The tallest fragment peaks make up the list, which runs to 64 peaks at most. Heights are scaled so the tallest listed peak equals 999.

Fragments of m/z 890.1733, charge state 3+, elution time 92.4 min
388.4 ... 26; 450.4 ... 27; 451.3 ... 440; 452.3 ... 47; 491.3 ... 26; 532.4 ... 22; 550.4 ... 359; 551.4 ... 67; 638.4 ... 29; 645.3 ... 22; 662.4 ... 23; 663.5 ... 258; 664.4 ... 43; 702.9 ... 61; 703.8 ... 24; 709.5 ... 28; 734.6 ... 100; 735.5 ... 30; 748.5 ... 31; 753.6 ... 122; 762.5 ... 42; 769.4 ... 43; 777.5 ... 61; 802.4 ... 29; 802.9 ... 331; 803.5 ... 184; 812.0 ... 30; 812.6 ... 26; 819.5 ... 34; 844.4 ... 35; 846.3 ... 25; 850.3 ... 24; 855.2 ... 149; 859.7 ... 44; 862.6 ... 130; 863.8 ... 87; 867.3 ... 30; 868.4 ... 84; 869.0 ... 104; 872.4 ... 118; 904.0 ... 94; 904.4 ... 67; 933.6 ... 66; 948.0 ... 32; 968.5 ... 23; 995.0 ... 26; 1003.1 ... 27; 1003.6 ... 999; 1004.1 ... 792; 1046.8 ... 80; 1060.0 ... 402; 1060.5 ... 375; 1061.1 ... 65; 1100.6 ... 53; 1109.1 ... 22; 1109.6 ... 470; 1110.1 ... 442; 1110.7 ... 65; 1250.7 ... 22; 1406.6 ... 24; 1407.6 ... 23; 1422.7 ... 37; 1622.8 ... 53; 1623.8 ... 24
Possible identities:
- (+304.21)-TNDIAGDGTTTATVLAQALVK(+304.21) (confidence 0.99)
Modifications: a TMTpro tag on the N-terminus and a TMTpro tag on K21
Elemental formula: C103[13C]14H200N26[15N]4O39
Calculated monoisotopic mass: 2667.4940 Da
Error: +1.5 ppm
Matched intensity: 59%
Backbone bonds with an ion: 12 of 20
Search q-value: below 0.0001
Species: Streptomyces formicae
Identified fragments: 1003.6: b_18^2; 1109.6: b_20^2; 451.3: y_1; 1060.0: b_19^2; 550.4: y_2; 802.9: b_14-H2O^2; 663.5: y_3; 862.6: y_5; 753.6: b_13-H2O^2; 734.6: y_4; 904.0: b_16^2; 863.8: y_5 13C; 868.4: b_15^2; 1046.8: y_7; 551.4: y_2 13C; 933.6: y_6; 702.9: b_12-H2O^2; 1622.8: b_14; 452.3: y_1 13C; 664.4: y_3 13C; 762.5: b_13^2; 1422.7: b_12; 819.5: b_5; 748.5: b_4; 812.0: b_14^2; 735.5: y_4 13C; 1623.8: b_14 13C; 532.4: y_2-H2O; 1250.7: b_10

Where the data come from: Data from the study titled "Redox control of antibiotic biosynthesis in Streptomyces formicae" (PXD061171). Source species: Streptomyces formicae. Sample details: material: whole-cell biomass; medium: SFM agar; time: 5 days growth. Proteins were subjected to digestion with trypsin. The instrument in this experiment was Orbitrap Eclipse; ions were fragmented by CID. Low-resolution MS/MS; allow 0.5 m/z on fragment masses.